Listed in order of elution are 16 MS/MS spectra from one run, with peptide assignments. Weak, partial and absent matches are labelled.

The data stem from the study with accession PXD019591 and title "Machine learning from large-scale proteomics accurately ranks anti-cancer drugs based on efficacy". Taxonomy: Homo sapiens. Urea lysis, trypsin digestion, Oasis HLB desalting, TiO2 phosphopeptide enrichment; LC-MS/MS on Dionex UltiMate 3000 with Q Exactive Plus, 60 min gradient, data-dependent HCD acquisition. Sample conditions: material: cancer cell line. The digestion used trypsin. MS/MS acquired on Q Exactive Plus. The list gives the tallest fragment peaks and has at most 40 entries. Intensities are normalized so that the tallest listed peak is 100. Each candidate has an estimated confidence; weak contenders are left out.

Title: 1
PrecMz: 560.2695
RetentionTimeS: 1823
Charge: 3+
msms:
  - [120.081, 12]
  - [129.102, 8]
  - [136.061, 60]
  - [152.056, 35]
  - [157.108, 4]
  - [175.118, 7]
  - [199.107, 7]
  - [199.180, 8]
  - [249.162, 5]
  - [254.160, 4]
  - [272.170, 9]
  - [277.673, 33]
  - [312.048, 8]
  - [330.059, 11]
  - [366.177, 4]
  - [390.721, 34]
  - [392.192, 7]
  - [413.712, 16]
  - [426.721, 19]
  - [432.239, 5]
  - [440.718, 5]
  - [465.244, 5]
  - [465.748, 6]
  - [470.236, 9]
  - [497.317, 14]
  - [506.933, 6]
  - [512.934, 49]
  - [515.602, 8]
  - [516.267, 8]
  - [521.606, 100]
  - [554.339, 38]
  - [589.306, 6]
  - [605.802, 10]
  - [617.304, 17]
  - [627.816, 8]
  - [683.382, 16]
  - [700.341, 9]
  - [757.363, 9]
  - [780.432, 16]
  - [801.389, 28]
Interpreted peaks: 175.12: y1, 272.17: y2, 497.32: y4, 249.16: y4^2, 554.34: y5, 277.67: y5^2, 683.38: y6, 780.43: y7, 390.72: y7^2, 254.16: b2, 470.24: b4, 617.30: b5, 157.11: y1-H2O, 432.24: y8-H3PO4^2, 366.18: b3-NH3, 700.34: b6-H2O, 801.39: b7-H3PO4, 589.31: a5, 120.08: imm(F)
Interpretation: RPESFTT[Phospho]PEGPKPR
Confidence in the match: probable, 90%
Not ruled out: RPESFT[Phospho]TPEGPKPR (unlikely, 5%)
Same sequence; the site is what is uncertain.
PTMs: phosphorylation on T7 | Order taken from the database: R1-P2, E3-S4, T6-T7, P11-K12

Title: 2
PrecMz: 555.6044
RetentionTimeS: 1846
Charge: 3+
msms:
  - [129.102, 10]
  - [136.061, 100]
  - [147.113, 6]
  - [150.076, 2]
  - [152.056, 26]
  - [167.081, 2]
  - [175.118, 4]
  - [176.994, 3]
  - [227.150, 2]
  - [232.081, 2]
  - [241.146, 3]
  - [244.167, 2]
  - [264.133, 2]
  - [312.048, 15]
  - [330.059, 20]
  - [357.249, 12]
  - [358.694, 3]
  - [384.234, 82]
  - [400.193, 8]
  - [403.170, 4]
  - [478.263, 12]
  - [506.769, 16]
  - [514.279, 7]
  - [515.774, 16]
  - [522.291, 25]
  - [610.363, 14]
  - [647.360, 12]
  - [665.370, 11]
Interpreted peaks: 147.11: y1, 357.25: y3, 384.23: b3, 241.15: b4^2, 665.37: b6, 129.10: y1-H2O, 647.36: b6-H2O
Interpretation: RINPPSSGGTSSS[Phospho]PIK
Confidence in the match: possible, 50%
Not ruled out: RINPPSSGGTS[Phospho]SSPIK (unlikely, 15%); RINPPSSGGTSS[Phospho]SPIK (unlikely, 10%); RINPPSS[Phospho]GGTSSSPIK (unlikely, 5%); something unlisted (unlikely, 20%)
Same sequence; the site is what is uncertain.

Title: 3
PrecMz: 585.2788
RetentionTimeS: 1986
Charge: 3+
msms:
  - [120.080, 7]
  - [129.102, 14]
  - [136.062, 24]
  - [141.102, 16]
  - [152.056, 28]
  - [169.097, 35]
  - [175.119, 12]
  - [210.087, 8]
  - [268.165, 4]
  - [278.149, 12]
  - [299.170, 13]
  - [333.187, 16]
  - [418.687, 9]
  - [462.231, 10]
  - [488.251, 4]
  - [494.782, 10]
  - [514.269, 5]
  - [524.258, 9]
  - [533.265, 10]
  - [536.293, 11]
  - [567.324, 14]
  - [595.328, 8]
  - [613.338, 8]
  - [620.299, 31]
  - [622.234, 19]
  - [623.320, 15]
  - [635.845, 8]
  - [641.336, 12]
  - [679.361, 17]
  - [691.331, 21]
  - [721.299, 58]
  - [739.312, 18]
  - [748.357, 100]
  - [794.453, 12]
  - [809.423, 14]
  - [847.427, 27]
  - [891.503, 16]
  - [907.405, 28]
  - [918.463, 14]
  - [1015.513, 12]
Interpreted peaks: 175.12: y1, 333.19: y3, 462.23: y4, 533.27: y5, 620.30: y6, 691.33: y7, 748.36: y8, 847.43: y9, 918.46: y10, 1015.51: y11, 739.31: b7, 418.69: b8^2, 907.41: b9, 622.23: b6-H2O, 641.34: b7-H3PO4, 721.30: b7-H2O, 809.42: b9-H3PO4, 141.10: internal PA-CO, 169.10: internal PA, 268.17: internal VPA, 299.17: internal AVGA
Interpretation: RASS[Phospho]ASVPAVGASAEGTR
Confidence in the match: possible, 50%
Not ruled out: RAS[Phospho]SASVPAVGASAEGTR (possible, 45%)
Same sequence; the site is what is uncertain.

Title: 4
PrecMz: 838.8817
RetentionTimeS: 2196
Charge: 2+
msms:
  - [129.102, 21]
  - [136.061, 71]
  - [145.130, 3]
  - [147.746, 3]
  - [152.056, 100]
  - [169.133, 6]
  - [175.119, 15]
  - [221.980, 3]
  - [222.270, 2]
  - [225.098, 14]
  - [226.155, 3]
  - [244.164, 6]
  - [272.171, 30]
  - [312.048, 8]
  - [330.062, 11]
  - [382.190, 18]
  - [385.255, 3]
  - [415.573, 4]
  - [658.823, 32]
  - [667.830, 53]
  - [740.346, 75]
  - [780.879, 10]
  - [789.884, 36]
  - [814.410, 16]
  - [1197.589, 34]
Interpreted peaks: 175.12: y1, 272.17: y2, 385.26: y3, 814.41: y7, 382.19: b3, 1197.59: y11-H3PO4, 667.83: y12-H3PO4^2, 789.88: prec-H3PO4^2
Interpretation: LMHS[Phospho]NSLNNSNIPR
Confidence in the match: possible, 55%
Not ruled out: LMHSNS[Phospho]LNNSNIPR (unlikely, 30%)
Same sequence; the site is what is uncertain.

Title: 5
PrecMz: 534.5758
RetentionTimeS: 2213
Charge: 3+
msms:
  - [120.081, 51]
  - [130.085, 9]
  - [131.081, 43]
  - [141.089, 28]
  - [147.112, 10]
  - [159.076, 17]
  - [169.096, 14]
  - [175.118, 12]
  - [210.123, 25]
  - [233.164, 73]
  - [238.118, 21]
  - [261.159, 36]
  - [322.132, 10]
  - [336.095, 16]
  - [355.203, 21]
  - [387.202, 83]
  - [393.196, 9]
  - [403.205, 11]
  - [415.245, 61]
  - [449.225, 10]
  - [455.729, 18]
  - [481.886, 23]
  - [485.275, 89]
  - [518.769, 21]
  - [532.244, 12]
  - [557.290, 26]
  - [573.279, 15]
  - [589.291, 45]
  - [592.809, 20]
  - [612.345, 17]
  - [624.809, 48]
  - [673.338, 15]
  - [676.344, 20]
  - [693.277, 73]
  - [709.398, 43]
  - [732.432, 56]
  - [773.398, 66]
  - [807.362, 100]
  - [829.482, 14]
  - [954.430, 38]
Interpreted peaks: 175.12: y1, 676.34: y6, 773.40: y7, 387.20: y7^2, 455.73: y8^2, 481.89: y13^3, 159.08: b2, 612.35: y6-CH4SO, 709.40: y7-CH4SO, 355.20: y7-CH4SO^2, 589.29: y11-H3PO4^2, 624.81: y12-H3PO4^2, 673.34: y13-H3PO4^2, 238.12: b3-H2O, 573.28: b12-H3PO4^2, 131.08: a2, 336.10: internal PAS[Phospho]
Interpretation: SAPAS[Phospho]PTHPGLM[Oxidation]SPR
Confidence in the match: probable, 85%
Not ruled out: SAPASPT[Phospho]HPGLM[Oxidation]SPR (unlikely, 15%)
Same sequence; the site is what is uncertain.
PTMs: phosphorylation on S5 and oxidation on M12 | Order taken from the database: S1-A2, P3-T7, G10-P14

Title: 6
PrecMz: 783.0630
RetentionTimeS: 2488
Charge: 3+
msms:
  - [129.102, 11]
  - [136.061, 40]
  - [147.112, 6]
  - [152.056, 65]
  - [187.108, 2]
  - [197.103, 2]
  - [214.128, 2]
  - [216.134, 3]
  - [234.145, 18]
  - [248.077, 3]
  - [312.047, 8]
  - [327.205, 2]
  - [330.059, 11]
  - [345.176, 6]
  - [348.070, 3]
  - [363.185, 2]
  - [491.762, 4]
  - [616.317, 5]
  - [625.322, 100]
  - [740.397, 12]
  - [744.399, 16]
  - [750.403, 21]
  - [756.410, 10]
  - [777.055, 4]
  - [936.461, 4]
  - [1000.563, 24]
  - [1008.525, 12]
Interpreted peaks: 147.11: y1, 234.15: y2, 363.19: y3, 1000.56: y9, 214.13: b2, 491.76: b9^2, 936.46: b17^2, 129.10: y1-H2O, 216.13: y2-H2O, 345.18: y3-H2O, 197.10: b2-NH3, 625.32: b12-H3PO4^2, 1008.53: b19-H3PO4^2, 750.40: prec-H3PO4^3, 777.06: prec-H2O^3
Interpretation: GRLPNNSSRPST[Phospho]PTINVLESK
Confidence in the match: likely, 65%
Not ruled out: GRLPNNSSRPS[Phospho]TPTINVLESK (unlikely, 20%); something unlisted (unlikely, 15%)
Same sequence; the site is what is uncertain.

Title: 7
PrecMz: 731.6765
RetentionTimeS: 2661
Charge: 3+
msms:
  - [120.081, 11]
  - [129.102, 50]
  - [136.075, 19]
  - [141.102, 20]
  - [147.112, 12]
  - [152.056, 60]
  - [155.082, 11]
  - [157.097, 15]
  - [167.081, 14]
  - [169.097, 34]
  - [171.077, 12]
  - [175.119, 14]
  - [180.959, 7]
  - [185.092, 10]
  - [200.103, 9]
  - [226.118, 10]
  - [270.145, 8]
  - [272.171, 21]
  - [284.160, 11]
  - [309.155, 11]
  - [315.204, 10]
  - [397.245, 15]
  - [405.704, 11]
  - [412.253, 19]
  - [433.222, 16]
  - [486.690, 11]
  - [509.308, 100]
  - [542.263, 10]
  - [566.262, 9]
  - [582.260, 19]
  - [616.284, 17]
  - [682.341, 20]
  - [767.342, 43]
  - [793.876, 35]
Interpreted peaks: 147.11: y1, 315.20: y3, 412.25: y4, 509.31: y5, 582.26: y11^2, 185.09: b2, 284.16: b3, 397.25: b4, 129.10: y1-H2O, 167.08: b2-H2O, 682.34: b7-NH3, 157.10: a2
Interpretation: SPVLSNTTTEPASTMS[Phospho]PPPAK
Confidence in the match: likely, 65%
Not ruled out: SPVLSNTTTEPAST[Phospho]MSPPPAK (unlikely, 15%); SPVLSNTTTEPAS[Phospho]TMSPPPAK (unlikely, 10%)
Same sequence; the site is what is uncertain.

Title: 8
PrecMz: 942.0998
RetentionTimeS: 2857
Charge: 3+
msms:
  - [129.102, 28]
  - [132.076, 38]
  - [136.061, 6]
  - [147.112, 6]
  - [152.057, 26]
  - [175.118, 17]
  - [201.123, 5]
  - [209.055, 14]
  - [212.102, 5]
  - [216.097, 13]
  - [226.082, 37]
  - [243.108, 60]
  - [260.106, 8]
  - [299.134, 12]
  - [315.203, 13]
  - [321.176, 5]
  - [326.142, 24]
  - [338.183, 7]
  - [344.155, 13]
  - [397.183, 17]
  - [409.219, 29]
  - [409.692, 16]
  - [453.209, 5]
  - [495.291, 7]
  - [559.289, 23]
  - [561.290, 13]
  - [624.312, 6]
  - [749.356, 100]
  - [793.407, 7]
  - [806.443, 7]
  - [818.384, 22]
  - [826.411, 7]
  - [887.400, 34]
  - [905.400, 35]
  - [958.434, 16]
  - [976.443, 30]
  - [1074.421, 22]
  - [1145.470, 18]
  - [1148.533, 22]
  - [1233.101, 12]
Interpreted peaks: 175.12: y1, 338.18: y2, 409.22: y3, 749.36: y6, 1074.42: y9, 1145.47: y10, 243.11: b2, 344.16: b3, 818.38: y7-H3PO4, 409.69: y7-H3PO4^2, 905.40: y8-H3PO4, 453.21: y8-H3PO4^2, 976.44: y9-H3PO4, 1148.53: y11-H3PO4, 226.08: b2-NH3, 326.14: b3-H2O, 397.18: b4-H2O, 201.12: internal TV, 216.10: internal SQ
Interpretation: NQTALDALHAQTVSQTAASS[Phospho]PQDAYR
Confidence in the match: probable, 90%
PTMs: phosphorylation on S20 | Order taken from the database: N1-Q2, A4-T16, A18-S20, P21-D23

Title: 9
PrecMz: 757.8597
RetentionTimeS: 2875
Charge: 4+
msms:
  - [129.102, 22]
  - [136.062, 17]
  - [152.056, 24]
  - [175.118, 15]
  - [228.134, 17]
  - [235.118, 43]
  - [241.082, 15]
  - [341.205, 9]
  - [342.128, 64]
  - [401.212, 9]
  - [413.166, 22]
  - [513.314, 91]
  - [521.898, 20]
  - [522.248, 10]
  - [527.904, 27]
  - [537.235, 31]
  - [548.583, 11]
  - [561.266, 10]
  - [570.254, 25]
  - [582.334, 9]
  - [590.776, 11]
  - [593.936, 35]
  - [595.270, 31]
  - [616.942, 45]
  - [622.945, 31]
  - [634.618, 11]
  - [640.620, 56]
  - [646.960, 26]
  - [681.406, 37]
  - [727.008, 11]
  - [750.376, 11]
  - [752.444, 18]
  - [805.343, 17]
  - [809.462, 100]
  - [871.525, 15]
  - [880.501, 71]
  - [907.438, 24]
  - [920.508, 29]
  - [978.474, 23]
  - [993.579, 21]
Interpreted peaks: 175.12: y1, 513.31: y5, 907.44: y9, 978.47: y10, 235.12: b2, 805.34: b14^2, 537.24: b14^3, 570.25: b15^3, 593.94: b16^3, 622.95: b17^3, 727.01: b21^3, 582.33: y6-H3PO4, 681.41: y7-H3PO4, 341.21: y7-H3PO4^2, 752.44: y8-H3PO4, 809.46: y9-H3PO4, 880.50: y10-H3PO4, 993.58: y11-H3PO4, 590.78: b11-H3PO4^2, 228.13: internal GAV
Interpretation: HPPEQTNGVHT[Phospho]PPHVASALAGAVS[Phospho]PGALR
Confidence in the match: likely, 75%
Not ruled out: HPPEQT[Phospho]NGVHTPPHVASALAGAVS[Phospho]PGALR (unlikely, 25%)
Same sequence; the site is what is uncertain.

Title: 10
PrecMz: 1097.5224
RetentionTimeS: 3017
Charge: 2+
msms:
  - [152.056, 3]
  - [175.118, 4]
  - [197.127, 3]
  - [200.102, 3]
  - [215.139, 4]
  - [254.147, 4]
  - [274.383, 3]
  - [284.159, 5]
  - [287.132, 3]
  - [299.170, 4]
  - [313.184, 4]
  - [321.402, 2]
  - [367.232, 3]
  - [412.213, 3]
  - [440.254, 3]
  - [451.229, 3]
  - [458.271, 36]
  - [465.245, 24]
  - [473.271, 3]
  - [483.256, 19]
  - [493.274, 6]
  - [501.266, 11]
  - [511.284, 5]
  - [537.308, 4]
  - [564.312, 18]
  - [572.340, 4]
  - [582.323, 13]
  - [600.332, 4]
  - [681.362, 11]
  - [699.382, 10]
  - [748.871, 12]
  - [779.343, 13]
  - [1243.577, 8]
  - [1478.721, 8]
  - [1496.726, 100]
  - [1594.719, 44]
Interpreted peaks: 175.12: y1, 458.27: y4, 779.34: y7, 1594.72: y16, 200.10: b3, 287.13: b4, 501.27: b6, 600.33: b7, 440.25: y4-H2O, 681.36: y7-H3PO4, 1243.58: y13-H3PO4, 1496.73: y16-H3PO4, 748.87: y16-H3PO4^2, 483.26: b6-H2O, 582.32: b7-H2O, 473.27: a6, 572.34: a7, 197.13: internal VP, 215.14: internal TL, 254.15: internal VPG, 284.16: internal PSV, 367.23: internal LVPG
Interpretation: GAASTLVPGVSETSASPGS[Phospho]PSVR
Confidence in the match: probable, 85%
Not ruled out: something unlisted (unlikely, 15%)
PTMs: phosphorylation on S19 | Order taken from the database: G1-A3, T5-L6, P8-S16, P17-S19, P20-V22

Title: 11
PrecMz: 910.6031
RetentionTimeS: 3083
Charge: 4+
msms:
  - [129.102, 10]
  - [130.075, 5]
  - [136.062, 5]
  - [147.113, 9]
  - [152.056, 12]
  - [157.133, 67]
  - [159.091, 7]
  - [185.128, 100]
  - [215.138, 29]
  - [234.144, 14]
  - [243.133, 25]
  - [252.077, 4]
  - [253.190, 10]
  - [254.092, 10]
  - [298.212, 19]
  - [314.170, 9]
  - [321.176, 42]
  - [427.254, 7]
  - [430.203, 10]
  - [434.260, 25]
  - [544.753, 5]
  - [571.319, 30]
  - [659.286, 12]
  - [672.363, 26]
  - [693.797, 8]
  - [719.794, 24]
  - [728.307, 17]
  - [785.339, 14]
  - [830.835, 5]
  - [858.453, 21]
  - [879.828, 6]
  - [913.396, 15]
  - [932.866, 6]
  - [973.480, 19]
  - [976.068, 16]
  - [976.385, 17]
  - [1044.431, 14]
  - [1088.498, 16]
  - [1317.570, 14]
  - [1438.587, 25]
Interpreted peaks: 147.11: y1, 234.14: y2, 321.18: y3, 434.26: y4, 571.32: y5, 672.36: y6, 973.48: y8, 1088.50: y9, 544.75: y9^2, 1317.57: y12, 659.29: y12^2, 879.83: y15^2, 185.13: b2, 298.21: b3, 427.25: b4, 129.10: y1-H2O, 693.80: y13-H3PO4^2, 830.84: y15-H3PO4^2, 932.87: b16-NH3^2, 157.13: a2, 215.14: internal LE-CO, 243.13: internal LE, 314.17: internal ALE, 159.09: imm(W)
Interpretation: IALES[Phospho]EGRPEEQMESDNC[Carbamidomethyl]S[Phospho]GGDDDWTHLSSK
Confidence in the match: possible, 55%
Not ruled out: IALESEGRPEEQMES[Phospho]DNC[Carbamidomethyl]S[Phospho]GGDDDWTHLSSK (possible, 40%)
Same sequence; the site is what is uncertain.

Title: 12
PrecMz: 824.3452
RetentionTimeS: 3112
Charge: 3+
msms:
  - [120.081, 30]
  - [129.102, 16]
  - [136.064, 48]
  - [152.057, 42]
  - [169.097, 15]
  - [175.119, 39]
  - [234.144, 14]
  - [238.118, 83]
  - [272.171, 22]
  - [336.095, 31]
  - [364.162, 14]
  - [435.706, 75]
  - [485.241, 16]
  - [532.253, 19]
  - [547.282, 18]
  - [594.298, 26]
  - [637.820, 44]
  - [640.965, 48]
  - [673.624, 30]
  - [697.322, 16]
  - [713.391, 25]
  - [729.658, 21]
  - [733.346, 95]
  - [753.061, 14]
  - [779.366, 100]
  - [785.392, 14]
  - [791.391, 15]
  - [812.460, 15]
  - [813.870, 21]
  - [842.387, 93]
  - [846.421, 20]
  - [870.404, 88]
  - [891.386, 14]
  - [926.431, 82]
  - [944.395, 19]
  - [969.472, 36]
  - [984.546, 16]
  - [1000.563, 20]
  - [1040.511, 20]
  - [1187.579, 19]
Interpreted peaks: 175.12: y1, 547.28: y5, 733.35: y7, 870.40: y8, 435.71: y8^2, 969.47: y9, 485.24: y9^2, 1040.51: y10, 1187.58: y11, 594.30: y11^2, 779.37: y15^2, 813.87: y16-H3PO4^2, 842.39: y17-H3PO4^2, 926.43: y19-H3PO4^2, 169.10: b2-H3PO4, 336.10: internal S[Phospho]PA, 120.08: imm(F)
Interpretation: VS[Phospho]PASPAGS[Phospho]PSADFAVHGESLGDR
Confidence in the match: possible, 60%
Not ruled out: VSPAS[Phospho]PAGS[Phospho]PSADFAVHGESLGDR (unlikely, 35%)
Same sequence; the site is what is uncertain.

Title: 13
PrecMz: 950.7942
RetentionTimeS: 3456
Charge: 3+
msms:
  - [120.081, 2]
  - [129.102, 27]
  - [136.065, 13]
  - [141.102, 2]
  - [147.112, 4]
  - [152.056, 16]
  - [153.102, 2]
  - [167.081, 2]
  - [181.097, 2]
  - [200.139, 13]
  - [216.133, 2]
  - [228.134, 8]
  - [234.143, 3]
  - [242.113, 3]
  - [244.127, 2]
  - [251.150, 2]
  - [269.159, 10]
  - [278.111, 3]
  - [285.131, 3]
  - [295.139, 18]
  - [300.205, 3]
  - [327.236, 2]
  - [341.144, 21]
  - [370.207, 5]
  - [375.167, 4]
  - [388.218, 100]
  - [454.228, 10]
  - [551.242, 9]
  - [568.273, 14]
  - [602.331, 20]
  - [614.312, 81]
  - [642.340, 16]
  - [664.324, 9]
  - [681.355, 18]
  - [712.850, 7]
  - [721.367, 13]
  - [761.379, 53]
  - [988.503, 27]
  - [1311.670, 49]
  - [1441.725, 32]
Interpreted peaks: 147.11: y1, 234.14: y2, 388.22: y4, 614.31: y6, 761.38: y7, 988.50: y9, 1441.73: y13, 721.37: y13^2, 327.24: b3, 602.33: b6, 129.10: y1-H2O, 216.13: y2-H2O, 370.21: y4-H2O, 664.32: y12-NH3^2, 712.85: y13-NH3^2, 1311.67: b15-H3PO4, 200.14: internal NL-CO, 228.13: internal NL, 242.11: internal PGS, 244.13: internal VGS, 341.14: internal PEN, 375.17: internal VGSM, 454.23: internal PENL, 568.27: internal PENLN, 681.36: internal PENLNL, 120.08: imm(F)
Interpretation: KVVGSMPTAGSAGS[Phospho]VPENLNLFPEPGSK
Confidence in the match: possible, 45%
Not ruled out: KVVGSMPTAGS[Phospho]AGSVPENLNLFPEPGSK (unlikely, 25%); KVVGSMPT[Phospho]AGSAGSVPENLNLFPEPGSK (unlikely, 20%)
Same sequence; the site is what is uncertain.

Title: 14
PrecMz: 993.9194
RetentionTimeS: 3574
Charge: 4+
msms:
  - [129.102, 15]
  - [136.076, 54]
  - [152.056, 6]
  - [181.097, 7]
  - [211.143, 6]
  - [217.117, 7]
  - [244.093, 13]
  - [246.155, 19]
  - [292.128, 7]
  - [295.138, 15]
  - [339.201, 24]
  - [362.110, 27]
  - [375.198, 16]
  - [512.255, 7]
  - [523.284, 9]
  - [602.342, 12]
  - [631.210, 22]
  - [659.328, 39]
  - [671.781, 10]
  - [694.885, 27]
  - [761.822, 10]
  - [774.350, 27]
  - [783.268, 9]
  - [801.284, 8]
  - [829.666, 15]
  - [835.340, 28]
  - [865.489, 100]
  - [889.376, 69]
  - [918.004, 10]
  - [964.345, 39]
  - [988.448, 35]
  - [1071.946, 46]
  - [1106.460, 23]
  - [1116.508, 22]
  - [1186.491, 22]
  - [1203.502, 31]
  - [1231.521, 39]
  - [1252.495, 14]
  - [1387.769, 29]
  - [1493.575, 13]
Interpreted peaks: 246.16: y2, 375.20: y3, 512.26: y4, 659.33: y5, 774.35: y6, 889.38: y7, 988.45: y8, 1116.51: y9, 1231.52: y10, 761.82: y12^2, 1071.95: y18^2, 1252.50: y21^2, 835.34: y21^3, 1106.46: y29^3, 1186.49: b12, 671.78: y11-NH3^2, 1203.50: y21-H3PO4^2, 523.28: b6-H2O, 211.14: internal LP, 244.09: internal EN, 292.13: internal YQ, 362.11: internal PPS[Phospho], 631.21: internal PPS[Phospho]PGD, 136.08: imm(Y)
Interpretation: AGPTLTDENGDDLGLPPS[Phospho]PGDTSYYQDQVDDFHEAR
Confidence in the match: probable, 90%
PTMs: phosphorylation on S18 | Order taken from the database: A1-D7, E8-D12, L13-L15, P16-S18, P19-Y24, Y25-Q26, A35-R36

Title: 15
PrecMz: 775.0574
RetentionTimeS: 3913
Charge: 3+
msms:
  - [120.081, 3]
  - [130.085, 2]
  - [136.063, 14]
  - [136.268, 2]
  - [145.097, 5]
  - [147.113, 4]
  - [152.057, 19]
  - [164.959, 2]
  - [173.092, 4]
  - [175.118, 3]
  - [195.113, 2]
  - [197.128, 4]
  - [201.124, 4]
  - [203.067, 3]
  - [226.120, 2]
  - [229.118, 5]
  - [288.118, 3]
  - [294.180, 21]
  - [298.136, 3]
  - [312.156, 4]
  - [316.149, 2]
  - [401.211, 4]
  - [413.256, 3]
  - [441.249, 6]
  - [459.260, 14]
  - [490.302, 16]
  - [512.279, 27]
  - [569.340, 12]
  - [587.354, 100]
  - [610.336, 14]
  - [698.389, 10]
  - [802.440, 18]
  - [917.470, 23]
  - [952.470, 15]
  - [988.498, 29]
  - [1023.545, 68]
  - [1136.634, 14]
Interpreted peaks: 147.11: y1, 294.18: y2, 197.13: y3^2, 490.30: y4, 587.35: y5, 802.44: y7, 917.47: y8, 988.50: y9, 130.09: y1-NH3, 698.39: y6-NH3, 1023.55: b9-H3PO4, 512.28: b9-H3PO4^2, 1136.63: b10-H3PO4, 145.10: internal TA-CO, 173.09: internal TA, 195.11: internal PP, 201.12: internal LD-CO, 203.07: internal DS, 226.12: internal QP, 229.12: internal LD, 288.12: internal TAD, 441.25: internal PPVF, 120.08: imm(F)
Interpretation: VS[Phospho]LERLDLDLTADSQPPVFK
Confidence in the match: confident, 99%
PTMs: phosphorylation on S2 | Order taken from the database: V1-T11, S14-Q15

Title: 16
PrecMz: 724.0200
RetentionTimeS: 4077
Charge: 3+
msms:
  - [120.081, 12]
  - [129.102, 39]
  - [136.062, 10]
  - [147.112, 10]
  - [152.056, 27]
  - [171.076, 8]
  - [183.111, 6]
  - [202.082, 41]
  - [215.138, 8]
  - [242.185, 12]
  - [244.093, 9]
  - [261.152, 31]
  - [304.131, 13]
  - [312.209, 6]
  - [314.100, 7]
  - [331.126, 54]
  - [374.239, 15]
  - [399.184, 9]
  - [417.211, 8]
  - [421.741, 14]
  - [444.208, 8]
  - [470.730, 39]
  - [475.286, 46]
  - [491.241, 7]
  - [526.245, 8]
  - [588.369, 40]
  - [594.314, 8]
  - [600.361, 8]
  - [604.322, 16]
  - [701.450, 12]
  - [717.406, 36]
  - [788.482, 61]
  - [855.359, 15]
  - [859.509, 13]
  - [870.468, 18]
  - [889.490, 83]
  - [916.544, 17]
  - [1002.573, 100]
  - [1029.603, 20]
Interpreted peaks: 147.11: y1, 261.15: y2, 374.24: y3, 475.29: y4, 588.37: y5, 701.45: y6, 788.48: y7, 916.54: y9, 242.19: b2, 129.10: y1-H2O, 855.36: b7-H3PO4, 120.08: imm(F)
Interpretation: KLS[Phospho]FTES[Phospho]LTSGASLLTLNK
Confidence in the match: unlikely, 25%
Not ruled out: KLSFT[Phospho]ES[Phospho]LTSGASLLTLNK (unlikely, 15%); KLS[Phospho]FTESLT[Phospho]SGASLLTLNK (unlikely, 10%); KLS[Phospho]FT[Phospho]ESLTSGASLLTLNK (unlikely, 10%); something unlisted (possible, 40%)
Same sequence; the site is what is uncertain.